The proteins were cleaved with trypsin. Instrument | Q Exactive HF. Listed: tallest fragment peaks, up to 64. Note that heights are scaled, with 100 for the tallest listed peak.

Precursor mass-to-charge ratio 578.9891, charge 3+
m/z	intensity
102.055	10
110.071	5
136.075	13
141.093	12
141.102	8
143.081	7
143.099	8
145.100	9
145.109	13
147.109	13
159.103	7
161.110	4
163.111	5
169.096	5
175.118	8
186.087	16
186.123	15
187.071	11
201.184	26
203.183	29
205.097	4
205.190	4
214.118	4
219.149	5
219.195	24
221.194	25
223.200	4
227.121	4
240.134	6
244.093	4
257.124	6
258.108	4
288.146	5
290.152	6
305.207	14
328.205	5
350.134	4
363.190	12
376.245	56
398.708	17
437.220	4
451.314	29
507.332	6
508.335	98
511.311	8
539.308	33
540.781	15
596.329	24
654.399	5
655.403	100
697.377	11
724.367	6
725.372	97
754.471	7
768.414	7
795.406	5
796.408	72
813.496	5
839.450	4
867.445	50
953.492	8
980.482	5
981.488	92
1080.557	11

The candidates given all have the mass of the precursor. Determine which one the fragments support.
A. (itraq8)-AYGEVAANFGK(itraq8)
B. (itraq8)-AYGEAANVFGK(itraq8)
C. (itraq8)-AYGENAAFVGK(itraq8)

The answer is B, (itraq8)-AYGEAANVFGK(itraq8).

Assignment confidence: very strong, 99%
Explained peaks:
mz,ion
102.055,imm(E)
136.075,imm(Y)
143.081,int. AA
186.087,int. AN
186.123,int. NV-CO
187.071,int. GE
205.097,int. FG
214.118,int. NV
257.124,int. AAN
258.108,int. GEA
328.205,y3++
350.134,int. YGE
376.245,b1
451.314,y1
508.335,y2
511.311,a2
539.308,b2
596.329,b3
655.403,y3
697.377,a4
725.372,b4
754.471,y4
768.414,a5
796.408,b5
839.450,a6
867.445,b6
953.492,a7
981.488,b7
1080.557,b8